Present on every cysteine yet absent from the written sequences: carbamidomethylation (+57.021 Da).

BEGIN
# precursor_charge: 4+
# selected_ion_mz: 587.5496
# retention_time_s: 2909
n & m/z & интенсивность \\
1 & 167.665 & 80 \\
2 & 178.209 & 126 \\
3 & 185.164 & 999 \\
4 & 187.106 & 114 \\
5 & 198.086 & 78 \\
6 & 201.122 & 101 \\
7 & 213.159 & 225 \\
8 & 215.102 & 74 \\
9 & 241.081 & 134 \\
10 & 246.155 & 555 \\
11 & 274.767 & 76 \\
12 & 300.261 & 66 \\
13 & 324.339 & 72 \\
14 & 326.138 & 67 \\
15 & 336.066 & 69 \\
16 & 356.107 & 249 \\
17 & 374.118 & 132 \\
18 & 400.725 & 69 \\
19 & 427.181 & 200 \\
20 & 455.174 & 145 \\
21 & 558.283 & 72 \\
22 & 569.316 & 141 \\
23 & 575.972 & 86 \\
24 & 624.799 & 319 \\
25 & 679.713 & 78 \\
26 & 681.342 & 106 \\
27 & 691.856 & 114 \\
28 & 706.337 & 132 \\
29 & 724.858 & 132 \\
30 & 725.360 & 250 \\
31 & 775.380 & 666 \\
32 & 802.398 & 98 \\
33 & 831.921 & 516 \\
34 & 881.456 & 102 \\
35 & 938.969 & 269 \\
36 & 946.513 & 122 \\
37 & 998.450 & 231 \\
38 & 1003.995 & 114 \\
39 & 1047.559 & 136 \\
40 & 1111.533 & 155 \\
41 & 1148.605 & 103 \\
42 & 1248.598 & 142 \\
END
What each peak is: 185.164 -> a2 | 187.106 -> DV-CO internal | 201.122 -> SI internal | 213.159 -> b2 | 215.102 -> DV internal | 246.155 -> y2 | 356.107 -> EED-H2O internal | 374.118 -> EED internal | 624.799 -> y10^2+ | 681.342 -> y11^2+ | 724.858 -> y12^2+ | 775.380 -> y13^2+ | 831.921 -> y14^2+ | 881.456 -> y15^2+ | 938.969 -> y16^2+ | 998.450 -> y8 | 1111.533 -> y9 | 1248.598 -> y10
Rank 1: LVEEDVLTSIHIEEHEIDAR (0.99)
Mods: none; Formula: C101H163N27O37; Precursor error: -0.4 ppm; Bonds covered: 11 of 19; Protein match: DNA-directed RNA polymerase subunit beta (rpoB, P60281); Location: 732-751; Protein's organism: Mycolicibacterium smegmatis; Observed mass: 2346.169 Da

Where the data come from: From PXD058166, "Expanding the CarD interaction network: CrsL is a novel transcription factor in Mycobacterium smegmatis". Sampled organism(s): Mycolicibacterium smegmatis. The sample: material: cells; genotype: wild type (untagged); time: stationary phase (24 h); medium: Middlebrook 7H9 with 0.2% glycerol and 0.05% Tween 80; extract: anti-FLAG immunoprecipitation eluate. Proteins were cut into peptides with trypsin. Tandem mass spectra were obtained on Orbitrap Fusion Lumos by means of HCD fragmentation.